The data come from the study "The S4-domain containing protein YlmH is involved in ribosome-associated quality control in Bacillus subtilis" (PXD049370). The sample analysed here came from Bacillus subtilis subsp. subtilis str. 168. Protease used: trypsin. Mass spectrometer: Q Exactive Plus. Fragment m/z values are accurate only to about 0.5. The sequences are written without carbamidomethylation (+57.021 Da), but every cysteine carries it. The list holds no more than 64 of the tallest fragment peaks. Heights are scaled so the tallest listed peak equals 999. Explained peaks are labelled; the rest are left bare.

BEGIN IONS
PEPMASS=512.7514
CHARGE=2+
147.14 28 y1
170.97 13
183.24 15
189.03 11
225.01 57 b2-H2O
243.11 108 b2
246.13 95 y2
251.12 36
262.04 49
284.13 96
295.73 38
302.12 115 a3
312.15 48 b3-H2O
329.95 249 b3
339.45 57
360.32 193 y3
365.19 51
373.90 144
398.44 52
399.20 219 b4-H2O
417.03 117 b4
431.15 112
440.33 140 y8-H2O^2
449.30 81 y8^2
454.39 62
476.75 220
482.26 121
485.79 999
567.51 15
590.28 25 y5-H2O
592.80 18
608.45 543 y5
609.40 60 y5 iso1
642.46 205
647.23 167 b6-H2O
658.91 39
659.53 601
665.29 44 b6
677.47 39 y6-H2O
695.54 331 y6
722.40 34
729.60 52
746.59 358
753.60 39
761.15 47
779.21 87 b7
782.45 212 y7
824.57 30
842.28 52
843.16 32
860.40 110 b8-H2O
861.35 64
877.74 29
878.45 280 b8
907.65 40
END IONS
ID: [+27.9949]-VDSSTFNVK (high)
Modified residues: formylation on the N-terminus; Elemental formula: C44H69N11O17; Monoisotopic mass: 1023.4873 Da; Precursor error: +0.9 ppm; Explained intensity: 47%; Bonds covered: 7 of 8; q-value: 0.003; From protein: Large ribosomal subunit protein uL1 (rplA, Q06797)